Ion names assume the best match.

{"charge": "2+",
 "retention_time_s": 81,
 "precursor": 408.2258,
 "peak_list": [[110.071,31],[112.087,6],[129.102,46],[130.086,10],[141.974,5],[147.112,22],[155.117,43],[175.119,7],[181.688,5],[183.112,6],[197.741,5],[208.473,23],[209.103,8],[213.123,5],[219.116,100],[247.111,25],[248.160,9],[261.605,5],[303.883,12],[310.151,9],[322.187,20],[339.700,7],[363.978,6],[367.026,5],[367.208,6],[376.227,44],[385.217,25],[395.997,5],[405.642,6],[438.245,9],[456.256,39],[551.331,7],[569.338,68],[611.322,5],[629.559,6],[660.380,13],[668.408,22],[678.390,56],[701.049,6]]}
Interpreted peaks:
a2+: 219.116
y5+: 569.338
y1-H2O+: 129.102
parent-CH4SO++: 376.227
y4+: 456.256
imm. H: 110.071
b2+: 247.111
y3+: 385.217
y1+: 147.112
y6+: 668.408
internal IAH: 322.187
y1-NH3+: 130.086
internal AHT: 310.151
y2+: 248.160
y4-H2O+: 438.245
internal AH: 209.103
y5-H2O+: 551.331
b2-CH4SO+: 183.112
y3-H2O+: 367.208
Plausible peptides:
1. M[Oxidation]VIAHTK, 99%
Monoisotopic mass: 814.4371 Da; Precursor mass error: -0.1 ppm; Cleavages seen: 6 of 6; From protein: Beta-glucuronidase (GUSB, P08236); Protein positions: 465-471; Taxon: Homo sapiens; Observed mass: 814.437 Da; Order not shown by the fragments: none

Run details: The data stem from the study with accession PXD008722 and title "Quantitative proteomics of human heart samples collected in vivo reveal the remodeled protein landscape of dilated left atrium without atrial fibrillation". The biological material was derived from Homo sapiens. Experimental condition: material: right atrium biopsy; clinical group: mitral valve regurgitation; fraction: 8. Digestion of the proteins employed trypsin. MS instrument: Q Exactive | fragmentation: HCD.